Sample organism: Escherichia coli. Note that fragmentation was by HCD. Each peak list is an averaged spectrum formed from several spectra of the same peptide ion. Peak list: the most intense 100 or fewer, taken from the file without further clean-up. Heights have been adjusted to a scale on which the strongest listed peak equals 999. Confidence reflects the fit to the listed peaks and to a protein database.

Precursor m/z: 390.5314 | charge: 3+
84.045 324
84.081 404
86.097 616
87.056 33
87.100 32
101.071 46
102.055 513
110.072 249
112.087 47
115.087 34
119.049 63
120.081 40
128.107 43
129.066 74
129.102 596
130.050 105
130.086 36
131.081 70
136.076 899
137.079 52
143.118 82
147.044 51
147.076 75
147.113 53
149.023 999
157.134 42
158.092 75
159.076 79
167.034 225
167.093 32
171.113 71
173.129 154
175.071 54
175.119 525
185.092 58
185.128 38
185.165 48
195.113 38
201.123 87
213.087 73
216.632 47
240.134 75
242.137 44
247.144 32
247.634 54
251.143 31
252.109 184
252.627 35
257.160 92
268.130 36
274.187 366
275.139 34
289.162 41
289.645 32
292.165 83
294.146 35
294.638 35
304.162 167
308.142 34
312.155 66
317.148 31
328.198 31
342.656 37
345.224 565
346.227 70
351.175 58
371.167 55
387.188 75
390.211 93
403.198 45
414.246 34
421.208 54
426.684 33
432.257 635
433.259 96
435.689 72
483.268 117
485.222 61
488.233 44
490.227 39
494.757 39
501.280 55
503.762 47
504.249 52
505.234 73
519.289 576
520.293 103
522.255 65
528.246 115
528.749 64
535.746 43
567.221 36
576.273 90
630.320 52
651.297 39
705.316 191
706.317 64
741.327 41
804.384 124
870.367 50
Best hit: YKETESSAVR, probability 0.99
Modifications: none
Chemical formula: C49H80N14O19
Theoretical neutral mass: 1168.5724 Da
Protein's organism: Escherichia coli
Order taken from the database: none
Matched peaks: imm. Y = 136.076; y4 = 432.257; y5 = 519.289; y3 = 345.224; y1 = 175.119; imm. E = 102.055; imm. K-NH3 = 84.081; y2 = 274.187; imm. E-H2O = 84.045; y5 13C = 520.293; y4 13C = 433.259; y2-NH3 = 257.160; b2 = 292.165; y1-NH3 = 158.092; b4-NH3 = 505.234; y3 13C = 346.227; b4 = 522.255; y5-H2O = 501.280; b3 = 421.208; y6-H2O = 630.320; b4-H2O = 504.249; imm. Y 13C = 137.079; y4++ = 216.632; y9++ = 503.762; imm. R-NH3 = 112.087; b3-H2O = 403.198; int KETE = 488.233; b5 = 651.297; y9-H2O++ = 494.757; b4-H2O++ = 252.627; b2-NH3 = 275.139; y4-H2O = 414.246; y5-H2O++ = 251.143; y3-NH3 = 328.198; b5-H2O++ = 317.148